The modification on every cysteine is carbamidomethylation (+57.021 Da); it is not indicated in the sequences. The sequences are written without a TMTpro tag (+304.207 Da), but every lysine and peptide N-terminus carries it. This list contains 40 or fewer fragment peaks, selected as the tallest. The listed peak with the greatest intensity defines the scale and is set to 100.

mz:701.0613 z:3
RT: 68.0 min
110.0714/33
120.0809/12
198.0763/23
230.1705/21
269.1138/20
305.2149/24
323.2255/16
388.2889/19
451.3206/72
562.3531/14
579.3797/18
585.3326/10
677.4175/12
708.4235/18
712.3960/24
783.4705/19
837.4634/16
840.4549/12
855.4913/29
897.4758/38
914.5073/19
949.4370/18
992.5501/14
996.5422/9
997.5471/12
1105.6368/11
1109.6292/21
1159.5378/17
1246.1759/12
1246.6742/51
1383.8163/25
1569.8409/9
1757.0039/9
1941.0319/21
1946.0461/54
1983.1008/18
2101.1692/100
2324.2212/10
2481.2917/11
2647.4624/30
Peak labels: 451.3206: y1; 579.3797: y2; 708.4235: y3; 855.4913: y4; 992.5501: y5; 1105.6368: y6; 712.3960: b5; 840.4549: b6; 897.4758: b7; 996.5422: b8; 1109.6292: b9; 562.3531: y2-17; 2101.1692: p; 110.0714: imm. H; 120.0809: imm. F; 305.2149: whole tag
Leading candidate: GD[Dehydrated]GPVQGVIHFEQK (85%) / another sequence or form (15%)
Modified residues: dehydration on D2
Calculated monoisotopic mass: 2100.1613 Da
Precursor error: +0.4 ppm
Intensity explained: 49%
Bond coverage: 9 of 13
Precursor neutral mass: 2100.162 Da
Residues the ladder does not order: G1-V5

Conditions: Organism(s): Rattus norvegicus. Conditions of this sample: material: hippocampus; time: young adult (8 weeks old at start); tmt mix: ethanol gavage and water gavage rats; fraction: 1. The proteins were cleaved with trypsin. Measurements were performed with Q Exactive HF as the instrument.